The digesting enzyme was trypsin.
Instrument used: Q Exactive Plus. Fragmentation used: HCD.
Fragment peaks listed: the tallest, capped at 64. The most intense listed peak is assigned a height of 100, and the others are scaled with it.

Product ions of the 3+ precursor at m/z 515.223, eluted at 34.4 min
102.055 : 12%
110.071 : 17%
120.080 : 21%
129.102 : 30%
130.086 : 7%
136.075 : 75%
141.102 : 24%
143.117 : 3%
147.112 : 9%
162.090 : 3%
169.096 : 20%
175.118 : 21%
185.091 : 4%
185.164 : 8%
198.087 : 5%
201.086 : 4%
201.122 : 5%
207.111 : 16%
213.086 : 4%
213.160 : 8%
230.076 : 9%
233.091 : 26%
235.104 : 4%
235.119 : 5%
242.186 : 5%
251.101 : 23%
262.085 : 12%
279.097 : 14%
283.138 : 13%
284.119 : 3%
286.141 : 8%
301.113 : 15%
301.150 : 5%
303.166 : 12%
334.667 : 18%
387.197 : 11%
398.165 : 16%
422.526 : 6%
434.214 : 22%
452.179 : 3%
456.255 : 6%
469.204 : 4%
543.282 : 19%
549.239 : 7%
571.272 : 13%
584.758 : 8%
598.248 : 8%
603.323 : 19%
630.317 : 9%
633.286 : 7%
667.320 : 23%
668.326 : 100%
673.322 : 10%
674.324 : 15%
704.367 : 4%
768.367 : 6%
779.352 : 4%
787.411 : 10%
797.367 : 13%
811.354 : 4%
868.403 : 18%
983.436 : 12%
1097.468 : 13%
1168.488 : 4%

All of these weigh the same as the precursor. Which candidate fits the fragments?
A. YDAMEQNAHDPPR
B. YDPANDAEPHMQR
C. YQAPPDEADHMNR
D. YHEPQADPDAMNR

Which one? B, YDPANDAEPHMQR. Matches (b and y ions) = 3 for A, 14 for B, 1 for C and 1 for D.

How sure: firm
Fragment assignments:
  102.055 E immonium
  110.071 H immonium
  136.075 Y immonium
  141.102 int PA-CO
  169.096 int PA
  175.118 y1
  185.091 int DP-CO
  201.086 int AE
  213.086 int DP
  230.076 int ND
  235.119 int PH
  251.101 a2
  279.097 b2
  283.138 int PAN
  286.141 y4 2+
  301.113 int AND
  334.667 y5 2+
  398.165 int DPAN
  422.526 y11 3+
  434.214 y3
  469.204 int PANDA
  549.239 y9 2+
  571.272 y4
  584.758 y10 2+
  598.248 int PANDAE
  633.286 y11 2+
  668.326 y5
  779.352 y6-H2O
  797.367 y6
  868.403 y7
  983.436 y8
  1097.468 y9